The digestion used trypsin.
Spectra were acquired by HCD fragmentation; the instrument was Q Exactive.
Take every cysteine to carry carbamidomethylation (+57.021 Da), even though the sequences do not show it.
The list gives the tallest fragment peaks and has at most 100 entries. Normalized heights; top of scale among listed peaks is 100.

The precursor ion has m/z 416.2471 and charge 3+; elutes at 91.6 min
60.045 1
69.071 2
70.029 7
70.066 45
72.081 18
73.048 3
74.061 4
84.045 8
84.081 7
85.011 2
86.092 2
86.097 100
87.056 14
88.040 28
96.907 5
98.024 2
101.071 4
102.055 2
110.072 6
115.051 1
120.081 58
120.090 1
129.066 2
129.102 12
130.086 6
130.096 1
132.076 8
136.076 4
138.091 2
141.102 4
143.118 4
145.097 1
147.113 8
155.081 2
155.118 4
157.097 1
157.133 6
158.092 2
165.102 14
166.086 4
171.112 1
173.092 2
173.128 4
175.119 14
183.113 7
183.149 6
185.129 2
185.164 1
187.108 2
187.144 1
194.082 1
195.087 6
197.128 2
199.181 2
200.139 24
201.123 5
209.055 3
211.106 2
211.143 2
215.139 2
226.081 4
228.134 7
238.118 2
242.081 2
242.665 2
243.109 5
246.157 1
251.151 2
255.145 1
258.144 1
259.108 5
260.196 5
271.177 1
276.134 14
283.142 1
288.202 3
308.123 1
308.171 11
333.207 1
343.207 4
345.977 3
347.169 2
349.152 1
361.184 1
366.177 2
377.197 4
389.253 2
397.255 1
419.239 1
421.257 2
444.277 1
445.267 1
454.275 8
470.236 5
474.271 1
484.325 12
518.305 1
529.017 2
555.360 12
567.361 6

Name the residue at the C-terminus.
Lysine (K)

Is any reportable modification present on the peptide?
No modification to report.

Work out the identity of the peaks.
immonium P 70.066; y1++ 74.061; immonium Q-NH3 84.045; immonium K-NH3 84.081; immonium L/I 86.097; a1+ 87.056; immonium Q 101.071; immonium H 110.072; y1-H2O+ 129.102; y1-NH3+ 130.086; y1+ 147.113; a2+ 200.139; b2-NH3+ 211.106; b2+ 228.134; y2+ 260.196; int(LGH) 308.171; y7++ 389.253; y3+ 397.255; int(LLGH) 421.257; y4+ 454.275; b4+ 470.236; int(PLLGH) 518.305; y5+ 567.361

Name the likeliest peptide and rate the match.
NLNQPLLGHLK
Probability correct: 0.99